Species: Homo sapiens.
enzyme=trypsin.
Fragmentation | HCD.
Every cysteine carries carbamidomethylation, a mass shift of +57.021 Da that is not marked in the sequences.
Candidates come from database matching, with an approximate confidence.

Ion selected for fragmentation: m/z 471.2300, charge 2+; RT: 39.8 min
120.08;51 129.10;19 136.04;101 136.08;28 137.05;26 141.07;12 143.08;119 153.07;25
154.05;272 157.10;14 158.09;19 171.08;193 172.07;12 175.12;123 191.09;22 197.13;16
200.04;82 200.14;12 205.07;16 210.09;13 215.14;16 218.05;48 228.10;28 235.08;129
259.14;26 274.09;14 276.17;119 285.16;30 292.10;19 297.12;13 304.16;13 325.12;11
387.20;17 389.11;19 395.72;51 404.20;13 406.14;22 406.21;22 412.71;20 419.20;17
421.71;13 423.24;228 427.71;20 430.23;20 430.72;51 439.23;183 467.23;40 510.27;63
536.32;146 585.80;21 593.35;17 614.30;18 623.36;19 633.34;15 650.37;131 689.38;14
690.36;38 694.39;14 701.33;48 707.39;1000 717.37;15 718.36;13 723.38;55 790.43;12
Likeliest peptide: SM[Oxidation]GNLFTR
Match confidence: 0.99
Alternatives: none
Modified residues: oxidation on M2
Chemical formula: C39H64N12O13S
Precursor mass error: +1.9 ppm
Bond coverage: 7 of 7
Protein: V-type proton ATPase subunit C 2 (ATP6V1C2, Q8NEY4)
Residues: 156-163
Neutral mass: 940.445 Da
Order not fixed by the main ion series: none
Peak labels: 175.12: y1; 276.17: y2; 423.24: y3; 536.32: y4; 650.37: y5; 707.39: y6; 427.71: y7^2+; 235.08: b2; 292.10: b3; 406.14: b4; 158.09: y1-NH3; 259.14: y2-NH3; 406.21: y3-NH3; 633.34: y5-NH3; 689.38: y6-H2O; 690.36: y6-NH3; 790.43: y7-CH4SO; 395.72: y7-CH4SO^2+; 419.20: y7-NH3^2+; 171.08: b2-CH4SO; 228.10: b3-CH4SO; 274.09: b3-H2O; 389.11: b4-NH3; 439.23: precursor-CH4SO^2+; 172.07: int GN; 205.07: int M[Oxidation]G; 285.16: int GNL; 120.08: imm(F)